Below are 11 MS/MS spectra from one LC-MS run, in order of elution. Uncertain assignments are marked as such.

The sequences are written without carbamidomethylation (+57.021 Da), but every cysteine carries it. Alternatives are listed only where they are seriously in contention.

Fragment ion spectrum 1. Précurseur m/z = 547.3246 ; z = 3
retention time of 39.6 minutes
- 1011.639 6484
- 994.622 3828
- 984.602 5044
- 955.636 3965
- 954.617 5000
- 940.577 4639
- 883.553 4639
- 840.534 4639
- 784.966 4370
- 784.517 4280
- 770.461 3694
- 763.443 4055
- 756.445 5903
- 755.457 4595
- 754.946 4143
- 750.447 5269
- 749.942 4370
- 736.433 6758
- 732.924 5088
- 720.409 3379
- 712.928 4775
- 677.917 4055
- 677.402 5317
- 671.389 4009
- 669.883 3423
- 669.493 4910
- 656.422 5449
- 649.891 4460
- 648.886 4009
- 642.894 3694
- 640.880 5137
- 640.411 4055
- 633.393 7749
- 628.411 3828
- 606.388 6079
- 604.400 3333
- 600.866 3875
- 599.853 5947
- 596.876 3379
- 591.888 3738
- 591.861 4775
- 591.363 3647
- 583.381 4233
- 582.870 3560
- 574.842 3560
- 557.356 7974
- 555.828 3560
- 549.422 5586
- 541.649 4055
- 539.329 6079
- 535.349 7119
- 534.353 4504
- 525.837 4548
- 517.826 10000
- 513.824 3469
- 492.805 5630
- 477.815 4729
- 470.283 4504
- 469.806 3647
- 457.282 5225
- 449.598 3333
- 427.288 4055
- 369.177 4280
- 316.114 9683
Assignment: IEVTDAGGLRIGALVR
ID confidence: 0.90
Assignments:
m/z 628.41: y6
m/z 784.52: y7
m/z 954.62: y9
m/z 477.82: y9^2
m/z 1011.64: y10
m/z 649.89: y13^2
m/z 994.62: y10-17
m/z 640.88: y13-18^2
m/z 754.95: y15-18^2
m/z 541.65: precursor-17^3

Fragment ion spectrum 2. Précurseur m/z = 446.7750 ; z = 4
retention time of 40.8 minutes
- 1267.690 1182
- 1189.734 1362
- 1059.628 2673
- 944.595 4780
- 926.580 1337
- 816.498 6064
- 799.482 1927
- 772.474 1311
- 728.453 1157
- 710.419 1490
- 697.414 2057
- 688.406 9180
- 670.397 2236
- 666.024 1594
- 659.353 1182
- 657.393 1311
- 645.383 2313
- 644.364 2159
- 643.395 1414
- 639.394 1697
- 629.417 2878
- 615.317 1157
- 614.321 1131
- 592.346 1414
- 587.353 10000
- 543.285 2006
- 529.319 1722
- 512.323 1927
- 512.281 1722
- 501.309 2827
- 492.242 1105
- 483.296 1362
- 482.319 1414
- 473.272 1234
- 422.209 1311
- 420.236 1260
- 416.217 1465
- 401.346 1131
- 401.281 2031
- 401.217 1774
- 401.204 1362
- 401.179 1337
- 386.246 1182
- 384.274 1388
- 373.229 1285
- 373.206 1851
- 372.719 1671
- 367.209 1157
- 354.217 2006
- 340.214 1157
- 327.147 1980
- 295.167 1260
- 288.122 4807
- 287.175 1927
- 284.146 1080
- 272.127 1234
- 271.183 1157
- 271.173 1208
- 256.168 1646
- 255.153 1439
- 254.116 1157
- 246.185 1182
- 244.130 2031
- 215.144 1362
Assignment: LLAAEVKDKKTGEILR
ID confidence: 0.90
Assignments:
m/z 401.28: y3
m/z 587.35: y5
m/z 688.41: y6
m/z 816.50: y7
m/z 944.60: y8
m/z 1059.63: y9
m/z 271.17: y2-17
m/z 512.32: y4-18
m/z 670.40: y6-18
m/z 799.48: y7-17
m/z 926.58: y8-18
m/z 254.12: int. AAE-18
m/z 256.17: int. LAA
m/z 272.13: int. AAE
m/z 287.18: int. KTG
m/z 288.12: int. TGE
m/z 401.20: int. TGEI
m/z 416.22: int. KTGE
m/z 473.27: int. DKKT

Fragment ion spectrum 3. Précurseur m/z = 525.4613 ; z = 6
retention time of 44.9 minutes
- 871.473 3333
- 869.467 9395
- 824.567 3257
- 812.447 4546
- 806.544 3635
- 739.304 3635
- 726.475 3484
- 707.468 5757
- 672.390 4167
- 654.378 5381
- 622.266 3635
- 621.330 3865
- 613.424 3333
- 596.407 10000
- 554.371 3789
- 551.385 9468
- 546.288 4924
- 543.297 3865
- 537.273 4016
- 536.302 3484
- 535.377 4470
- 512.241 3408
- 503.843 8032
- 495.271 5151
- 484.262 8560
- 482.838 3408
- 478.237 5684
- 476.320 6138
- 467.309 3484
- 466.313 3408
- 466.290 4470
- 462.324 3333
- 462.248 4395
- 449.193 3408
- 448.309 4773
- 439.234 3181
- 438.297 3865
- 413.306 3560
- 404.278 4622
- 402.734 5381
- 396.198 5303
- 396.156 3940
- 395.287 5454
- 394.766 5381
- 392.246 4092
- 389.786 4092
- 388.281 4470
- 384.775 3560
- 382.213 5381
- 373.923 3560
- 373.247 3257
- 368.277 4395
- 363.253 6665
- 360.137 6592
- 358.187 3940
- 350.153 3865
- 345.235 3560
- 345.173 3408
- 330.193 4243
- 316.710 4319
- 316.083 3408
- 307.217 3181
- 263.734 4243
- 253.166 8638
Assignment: LRRLGKVQMLAQAAEEHPLHGGTGIAHTR
ID confidence: 0.60
Assignments:
m/z 654.38: y6
m/z 812.45: y8
m/z 869.47: y9
m/z 596.41: b5
m/z 476.32: b8^2
m/z 253.17: b2-17
m/z 806.54: b7-17
m/z 396.16: int. EEH
m/z 462.25: int. PLHGG

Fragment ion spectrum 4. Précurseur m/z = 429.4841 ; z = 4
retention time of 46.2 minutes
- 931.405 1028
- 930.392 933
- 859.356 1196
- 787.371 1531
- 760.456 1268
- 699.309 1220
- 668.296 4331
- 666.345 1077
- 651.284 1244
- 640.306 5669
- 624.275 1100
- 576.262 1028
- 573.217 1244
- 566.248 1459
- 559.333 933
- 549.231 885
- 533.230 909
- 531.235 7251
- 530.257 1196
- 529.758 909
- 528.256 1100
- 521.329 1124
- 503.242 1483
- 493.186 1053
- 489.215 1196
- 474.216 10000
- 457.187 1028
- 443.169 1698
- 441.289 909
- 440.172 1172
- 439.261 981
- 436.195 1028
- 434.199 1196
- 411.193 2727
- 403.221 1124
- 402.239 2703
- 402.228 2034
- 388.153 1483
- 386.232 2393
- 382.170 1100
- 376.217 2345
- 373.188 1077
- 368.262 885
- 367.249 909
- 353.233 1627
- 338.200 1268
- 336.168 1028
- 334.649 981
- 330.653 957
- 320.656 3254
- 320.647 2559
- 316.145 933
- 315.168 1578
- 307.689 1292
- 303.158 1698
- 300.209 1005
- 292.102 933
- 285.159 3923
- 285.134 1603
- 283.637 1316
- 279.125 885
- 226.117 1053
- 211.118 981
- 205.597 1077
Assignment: ARMDGHFDKVLKQAV
ID confidence: 0.90
Assignments:
m/z 474.22: b4
m/z 531.24: b5
m/z 668.30: b6
m/z 334.65: b6^2
m/z 930.39: b8
m/z 211.12: b2-17
m/z 457.19: b4-17
m/z 503.24: a5
m/z 528.26: int. HFDK

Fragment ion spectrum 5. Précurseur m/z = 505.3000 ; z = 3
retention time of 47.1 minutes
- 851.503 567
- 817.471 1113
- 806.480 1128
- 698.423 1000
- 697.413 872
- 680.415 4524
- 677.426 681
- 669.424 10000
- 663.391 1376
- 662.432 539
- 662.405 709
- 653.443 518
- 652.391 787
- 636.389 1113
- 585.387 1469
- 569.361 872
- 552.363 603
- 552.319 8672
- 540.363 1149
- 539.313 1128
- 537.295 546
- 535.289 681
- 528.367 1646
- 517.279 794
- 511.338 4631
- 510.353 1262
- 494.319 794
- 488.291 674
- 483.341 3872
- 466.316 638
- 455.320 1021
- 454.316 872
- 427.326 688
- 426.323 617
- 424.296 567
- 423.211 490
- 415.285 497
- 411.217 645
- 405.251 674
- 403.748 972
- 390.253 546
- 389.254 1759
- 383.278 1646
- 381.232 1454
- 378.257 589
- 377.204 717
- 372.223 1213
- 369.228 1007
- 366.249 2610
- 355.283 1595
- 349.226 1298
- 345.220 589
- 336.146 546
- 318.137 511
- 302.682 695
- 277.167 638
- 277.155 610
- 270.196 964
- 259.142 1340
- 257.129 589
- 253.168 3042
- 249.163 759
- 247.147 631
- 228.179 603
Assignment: LRLAGWHKYLTR
ID confidence: 0.99
Assignments:
m/z 389.25: y3
m/z 552.32: y4
m/z 680.42: y5
m/z 817.47: y6
m/z 270.20: b2
m/z 383.28: b3
m/z 454.32: b4
m/z 511.34: b5
m/z 697.41: b6
m/z 259.14: y2-17
m/z 372.22: y3-17
m/z 535.29: y4-17
m/z 662.41: y5-18
m/z 663.39: y5-17
m/z 253.17: b2-17
m/z 366.25: b3-17
m/z 494.32: b5-17
m/z 355.28: a3
m/z 426.32: a4
m/z 483.34: a5
m/z 669.42: a6
m/z 249.16: int. YL-28
m/z 277.16: int. YL
m/z 405.25: int. KYL

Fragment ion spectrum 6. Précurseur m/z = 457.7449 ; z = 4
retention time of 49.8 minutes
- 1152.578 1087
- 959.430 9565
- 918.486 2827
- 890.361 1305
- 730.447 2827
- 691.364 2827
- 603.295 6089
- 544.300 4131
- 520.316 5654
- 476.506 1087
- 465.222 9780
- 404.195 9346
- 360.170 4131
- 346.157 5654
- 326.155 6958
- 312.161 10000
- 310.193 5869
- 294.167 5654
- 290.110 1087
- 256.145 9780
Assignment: RHPWVFSGAVARMEGK
ID confidence: 0.90
Assignments:
m/z 691.36: y6
m/z 918.49: y9
m/z 1152.58: y11
m/z 294.17: b2
m/z 603.30: y5-17

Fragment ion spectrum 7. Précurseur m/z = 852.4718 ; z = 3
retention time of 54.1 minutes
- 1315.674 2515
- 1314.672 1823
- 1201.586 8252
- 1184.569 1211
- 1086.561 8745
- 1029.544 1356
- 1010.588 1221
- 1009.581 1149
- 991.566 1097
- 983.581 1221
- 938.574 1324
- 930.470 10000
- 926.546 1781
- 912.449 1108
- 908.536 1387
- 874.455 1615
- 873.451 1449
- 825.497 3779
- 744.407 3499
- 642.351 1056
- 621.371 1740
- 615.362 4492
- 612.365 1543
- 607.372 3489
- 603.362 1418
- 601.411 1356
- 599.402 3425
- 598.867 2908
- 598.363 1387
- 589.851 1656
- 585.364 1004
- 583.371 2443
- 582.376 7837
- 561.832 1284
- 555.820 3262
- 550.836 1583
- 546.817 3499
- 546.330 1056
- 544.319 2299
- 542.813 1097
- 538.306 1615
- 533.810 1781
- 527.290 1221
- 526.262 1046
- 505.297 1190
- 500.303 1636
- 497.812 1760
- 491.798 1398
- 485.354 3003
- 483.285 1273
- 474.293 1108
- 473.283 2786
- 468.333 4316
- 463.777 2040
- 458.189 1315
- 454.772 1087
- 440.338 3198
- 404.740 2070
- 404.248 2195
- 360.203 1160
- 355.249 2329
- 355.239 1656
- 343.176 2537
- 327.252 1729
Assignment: RVVINKDTTTIIDGVGEEAAIQGR
ID confidence: 0.99
Assignments:
m/z 360.20: y3
m/z 473.28: y4
m/z 544.32: y5
m/z 615.36: y6
m/z 744.41: y7
m/z 873.45: y8
m/z 930.47: y9
m/z 1029.54: y10
m/z 1086.56: y11
m/z 1201.59: y12
m/z 1314.67: y13
m/z 355.25: b3
m/z 468.33: b4
m/z 582.38: b5
m/z 825.50: b7
m/z 926.55: b8
m/z 463.78: b8^2
m/z 621.37: b11^2
m/z 343.18: y3-17
m/z 527.29: y5-17
m/z 912.45: y9-18
m/z 1184.57: y12-17
m/z 404.25: b7-18^2
m/z 404.74: b7-17^2
m/z 908.54: b8-18
m/z 454.77: b8-18^2
m/z 1009.58: b9-18
m/z 505.30: b9-18^2
m/z 555.82: b10-18^2
m/z 612.37: b11-18^2
m/z 327.25: a3
m/z 440.34: a4
m/z 874.46: y8 isotope
m/z 1010.59: b9-18 isotope
m/z 1315.67: y13 isotope

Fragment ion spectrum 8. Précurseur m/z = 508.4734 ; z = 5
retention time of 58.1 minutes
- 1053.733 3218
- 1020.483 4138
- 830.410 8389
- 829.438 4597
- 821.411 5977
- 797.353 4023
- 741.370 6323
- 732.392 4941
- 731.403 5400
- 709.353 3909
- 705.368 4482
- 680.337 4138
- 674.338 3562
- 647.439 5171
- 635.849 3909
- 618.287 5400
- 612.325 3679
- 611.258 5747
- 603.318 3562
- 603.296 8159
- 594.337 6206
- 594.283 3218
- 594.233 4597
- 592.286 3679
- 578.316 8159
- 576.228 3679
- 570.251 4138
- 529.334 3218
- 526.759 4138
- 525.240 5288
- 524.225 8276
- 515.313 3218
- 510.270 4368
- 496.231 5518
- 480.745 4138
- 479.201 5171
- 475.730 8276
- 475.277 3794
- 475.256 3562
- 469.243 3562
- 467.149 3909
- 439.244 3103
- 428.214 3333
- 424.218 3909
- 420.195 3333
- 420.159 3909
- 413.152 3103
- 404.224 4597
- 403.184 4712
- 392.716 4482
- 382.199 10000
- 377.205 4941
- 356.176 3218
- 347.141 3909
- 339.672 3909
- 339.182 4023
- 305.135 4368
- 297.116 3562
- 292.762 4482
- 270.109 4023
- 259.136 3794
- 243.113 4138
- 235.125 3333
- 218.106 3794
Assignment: HNASNSLKDIAELVPFAHRYGAK
ID confidence: 0.60
Assignments:
m/z 594.34: y5
m/z 731.40: y6
m/z 475.26: y8^2
m/z 524.23: b5
m/z 611.26: b6
m/z 603.32: b17^3
m/z 305.14: b3-18
m/z 594.23: b6-17
m/z 475.73: b9-17^2
m/z 496.23: a5

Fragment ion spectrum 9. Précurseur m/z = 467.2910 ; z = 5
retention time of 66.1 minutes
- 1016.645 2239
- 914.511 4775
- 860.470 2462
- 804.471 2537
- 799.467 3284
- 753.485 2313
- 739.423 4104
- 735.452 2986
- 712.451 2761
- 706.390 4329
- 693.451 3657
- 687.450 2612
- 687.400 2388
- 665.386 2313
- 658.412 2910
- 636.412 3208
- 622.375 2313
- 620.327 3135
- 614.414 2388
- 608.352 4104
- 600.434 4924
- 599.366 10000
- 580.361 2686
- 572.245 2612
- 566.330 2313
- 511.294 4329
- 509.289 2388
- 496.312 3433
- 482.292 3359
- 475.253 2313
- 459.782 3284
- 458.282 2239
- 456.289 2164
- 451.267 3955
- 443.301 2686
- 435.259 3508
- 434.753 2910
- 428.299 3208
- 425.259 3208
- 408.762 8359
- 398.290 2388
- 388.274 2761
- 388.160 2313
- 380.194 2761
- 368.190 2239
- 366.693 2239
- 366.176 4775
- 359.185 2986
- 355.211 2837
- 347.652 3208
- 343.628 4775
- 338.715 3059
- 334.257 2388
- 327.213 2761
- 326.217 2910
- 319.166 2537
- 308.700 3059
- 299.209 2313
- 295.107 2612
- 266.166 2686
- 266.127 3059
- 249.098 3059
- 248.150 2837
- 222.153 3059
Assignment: LVEHKKDVIILLDSITRLAR
ID confidence: 0.60
Assignments:
m/z 308.70: y5^2
m/z 408.76: y7^2
m/z 735.45: b6
m/z 599.37: y5-17
m/z 712.45: y6-17
m/z 799.47: y7-17
m/z 914.51: y8-17

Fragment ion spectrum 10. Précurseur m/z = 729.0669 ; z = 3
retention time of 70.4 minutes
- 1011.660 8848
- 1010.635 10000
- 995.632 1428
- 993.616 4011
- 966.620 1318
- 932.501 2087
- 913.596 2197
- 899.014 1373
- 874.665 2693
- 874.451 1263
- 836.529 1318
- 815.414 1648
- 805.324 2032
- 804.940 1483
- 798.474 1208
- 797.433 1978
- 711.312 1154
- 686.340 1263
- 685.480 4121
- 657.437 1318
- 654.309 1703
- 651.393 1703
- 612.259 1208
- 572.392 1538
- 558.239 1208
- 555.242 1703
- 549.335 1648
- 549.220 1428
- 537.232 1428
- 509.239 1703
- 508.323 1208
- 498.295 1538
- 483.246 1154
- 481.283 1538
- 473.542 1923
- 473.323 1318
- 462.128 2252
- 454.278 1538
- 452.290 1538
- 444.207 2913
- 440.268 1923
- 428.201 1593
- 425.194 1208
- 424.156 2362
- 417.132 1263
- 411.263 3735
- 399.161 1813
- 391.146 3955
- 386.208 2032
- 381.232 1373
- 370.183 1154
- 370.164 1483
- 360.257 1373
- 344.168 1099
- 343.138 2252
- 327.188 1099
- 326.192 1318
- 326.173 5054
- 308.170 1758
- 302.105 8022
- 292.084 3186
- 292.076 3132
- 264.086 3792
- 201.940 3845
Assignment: CMVIGEDLGTVPVEIVGKLR
ID confidence: 0.90
Assignments:
m/z 473.32: y4
m/z 572.39: y5
m/z 685.48: y6
m/z 913.60: y8
m/z 1010.64: y9
m/z 292.08: b2
m/z 391.15: b3
m/z 805.32: b7
m/z 993.62: y9-17
m/z 264.09: a2
m/z 326.17: int. PVE

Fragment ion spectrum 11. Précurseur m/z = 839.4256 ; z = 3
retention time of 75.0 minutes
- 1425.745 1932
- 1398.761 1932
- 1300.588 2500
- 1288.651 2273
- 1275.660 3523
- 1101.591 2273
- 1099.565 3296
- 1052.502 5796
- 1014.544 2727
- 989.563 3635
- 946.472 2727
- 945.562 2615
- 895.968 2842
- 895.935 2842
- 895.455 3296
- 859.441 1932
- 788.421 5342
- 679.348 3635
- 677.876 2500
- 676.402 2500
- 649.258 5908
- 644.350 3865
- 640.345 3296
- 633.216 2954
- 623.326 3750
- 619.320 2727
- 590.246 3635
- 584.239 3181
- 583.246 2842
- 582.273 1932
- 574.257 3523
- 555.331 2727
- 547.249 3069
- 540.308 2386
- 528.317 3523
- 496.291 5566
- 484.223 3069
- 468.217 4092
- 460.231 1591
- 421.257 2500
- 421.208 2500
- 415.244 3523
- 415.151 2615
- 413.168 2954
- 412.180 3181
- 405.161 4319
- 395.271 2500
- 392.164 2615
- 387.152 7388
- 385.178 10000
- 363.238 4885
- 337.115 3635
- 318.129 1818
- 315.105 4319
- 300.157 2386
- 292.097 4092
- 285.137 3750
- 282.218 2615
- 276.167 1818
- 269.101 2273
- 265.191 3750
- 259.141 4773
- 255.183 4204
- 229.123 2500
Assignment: ADLIVDTSEMSVHELAEMLRTR
ID confidence: 0.90
Assignments:
m/z 276.17: y2
m/z 676.40: y5
m/z 989.56: y8
m/z 677.88: y11^2
m/z 1052.50: y18^2
m/z 300.16: b3
m/z 259.14: y2-17
m/z 415.24: y3-17
m/z 528.32: y4-17
m/z 788.42: y6-17
m/z 859.44: y7-17
m/z 1101.59: y9-17
m/z 619.32: y10-18^2

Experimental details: Proteolytic enzyme: trypsin.